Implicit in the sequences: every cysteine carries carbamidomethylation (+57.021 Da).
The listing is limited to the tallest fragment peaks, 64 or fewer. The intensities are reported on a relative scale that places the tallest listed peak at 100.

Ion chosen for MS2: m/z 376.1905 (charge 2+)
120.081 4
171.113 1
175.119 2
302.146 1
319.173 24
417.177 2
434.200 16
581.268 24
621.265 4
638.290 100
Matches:
  LGFDGSR (confidence 0.99)
Calculated mass: 750.3661 Da
Error: +0.5 ppm
Matched intensity: 100%
Termini: one end was not made by the enzyme
Peak identities: 120.081: immonium F | 171.113: b2 | 175.119: y1 | 302.146: y3-NH3 | 319.173: y3 | 417.177: y4-NH3 | 434.200: y4 | 581.268: y5 | 621.265: y6-NH3 | 638.290: y6

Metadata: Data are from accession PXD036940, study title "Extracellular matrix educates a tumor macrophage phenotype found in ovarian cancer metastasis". The sample was prepared from Homo sapiens. The sample: clinical group: ovarian cancer metastasis; extract: ECM enrichment, urea solubilization, trypsin digest. Peptides were generated by digestion with trypsin. Instrument | Q Exactive.